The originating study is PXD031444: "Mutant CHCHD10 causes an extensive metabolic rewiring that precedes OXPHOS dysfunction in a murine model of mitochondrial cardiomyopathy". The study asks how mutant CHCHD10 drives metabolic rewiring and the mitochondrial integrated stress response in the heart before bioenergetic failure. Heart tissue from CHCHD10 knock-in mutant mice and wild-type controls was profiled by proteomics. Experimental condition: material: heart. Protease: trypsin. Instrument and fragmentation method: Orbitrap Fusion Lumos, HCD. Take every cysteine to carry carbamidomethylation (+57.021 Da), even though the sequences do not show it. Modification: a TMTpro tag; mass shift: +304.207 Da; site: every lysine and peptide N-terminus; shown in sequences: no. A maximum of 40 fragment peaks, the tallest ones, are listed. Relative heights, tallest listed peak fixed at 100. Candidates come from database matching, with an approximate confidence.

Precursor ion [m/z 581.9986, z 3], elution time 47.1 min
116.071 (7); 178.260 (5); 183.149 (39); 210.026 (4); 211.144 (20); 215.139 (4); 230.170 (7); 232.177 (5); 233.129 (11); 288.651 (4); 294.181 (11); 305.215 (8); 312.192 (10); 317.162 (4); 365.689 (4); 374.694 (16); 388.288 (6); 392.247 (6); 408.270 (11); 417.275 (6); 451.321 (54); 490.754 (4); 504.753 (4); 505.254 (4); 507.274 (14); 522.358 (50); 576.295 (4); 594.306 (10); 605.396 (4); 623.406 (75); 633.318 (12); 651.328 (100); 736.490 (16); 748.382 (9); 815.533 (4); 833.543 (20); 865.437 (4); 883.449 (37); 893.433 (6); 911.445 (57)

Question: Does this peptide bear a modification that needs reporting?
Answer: No, none to report.

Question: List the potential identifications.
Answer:
  SDSGPYPLTAK (firm)

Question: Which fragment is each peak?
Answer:
- 451.32: y(1)
- 522.36: y(2)
- 623.41: y(3)
- 736.49: y(4)
- 833.54: y(5)
- 417.28: y(5)++
- 392.25: b(1)
- 507.27: b(2)
- 594.31: b(3)
- 651.33: b(4)
- 748.38: b(5)
- 911.45: b(6)
- 605.40: y(3)-H2O
- 815.53: y(5)-H2O
- 408.27: y(5)-H2O++
- 576.30: b(3)-H2O
- 633.32: b(4)-H2O
- 893.43: b(6)-H2O
- 883.45: a(6)
- 183.15: int PL-CO
- 211.14: int PL
- 215.14: int LT
- 294.18: int PLT-H2O
- 312.19: int PLT
- 305.22: tag ion